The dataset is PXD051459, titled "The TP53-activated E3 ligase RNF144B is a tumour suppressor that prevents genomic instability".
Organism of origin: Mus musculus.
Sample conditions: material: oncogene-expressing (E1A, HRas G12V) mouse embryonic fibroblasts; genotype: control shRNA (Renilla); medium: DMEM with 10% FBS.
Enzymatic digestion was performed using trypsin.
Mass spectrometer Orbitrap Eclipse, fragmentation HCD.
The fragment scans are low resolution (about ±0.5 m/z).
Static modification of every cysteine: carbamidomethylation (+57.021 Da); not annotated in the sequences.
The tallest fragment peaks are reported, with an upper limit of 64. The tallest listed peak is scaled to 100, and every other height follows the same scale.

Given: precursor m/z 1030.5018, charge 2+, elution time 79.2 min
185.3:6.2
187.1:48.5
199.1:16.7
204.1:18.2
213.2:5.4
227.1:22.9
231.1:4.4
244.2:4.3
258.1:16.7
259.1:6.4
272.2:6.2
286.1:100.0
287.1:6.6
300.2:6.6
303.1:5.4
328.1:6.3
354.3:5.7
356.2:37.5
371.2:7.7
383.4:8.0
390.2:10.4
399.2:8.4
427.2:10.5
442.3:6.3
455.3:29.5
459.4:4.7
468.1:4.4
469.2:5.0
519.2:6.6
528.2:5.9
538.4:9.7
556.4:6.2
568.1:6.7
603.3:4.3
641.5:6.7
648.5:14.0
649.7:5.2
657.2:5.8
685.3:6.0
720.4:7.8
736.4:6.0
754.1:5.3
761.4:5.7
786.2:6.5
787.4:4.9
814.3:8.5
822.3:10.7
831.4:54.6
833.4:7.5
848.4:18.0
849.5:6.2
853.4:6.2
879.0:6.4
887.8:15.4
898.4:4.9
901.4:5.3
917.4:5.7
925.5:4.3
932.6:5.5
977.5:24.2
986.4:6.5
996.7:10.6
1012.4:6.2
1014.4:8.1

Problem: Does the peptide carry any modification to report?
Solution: No, there is none to report.

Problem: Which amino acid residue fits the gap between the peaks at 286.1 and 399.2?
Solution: It works out to 113.1, which fits leucine or isoleucine (L/I) (residue mass 113.1).

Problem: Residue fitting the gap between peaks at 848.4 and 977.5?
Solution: Gap of 129.1 observed, consistent with residue mass 129.0 for glutamate (E).

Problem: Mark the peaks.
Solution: y2 +GK = 204.1 | y3 +V = 303.1 | y4 +S = 390.2 | y5 +E = 519.2 | y6 +E = 648.5 | y7 +L = 761.4 | y8 +S = 848.4 | y9 +E = 977.5 | y16++ = 887.8 | b2 +GE = 187.1 | b3 +V = 286.1 | b4 +L = 399.2 | b8 = 853.4 | b7-H2O = 736.4 | a3 = 258.1 | a4 = 371.2 | y15++ or y8-NH3 = 831.4 | y8 isotope = 849.5

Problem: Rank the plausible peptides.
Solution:
1) GEVLPEEVTEESLEESVGK - 0.99

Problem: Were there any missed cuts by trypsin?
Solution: The peptide contains none.

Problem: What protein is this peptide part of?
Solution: Integrator complex subunit 3 (Ints3, Q7TPD0), residues 631 to 649.

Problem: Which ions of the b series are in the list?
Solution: b2, b3, b4 and b8.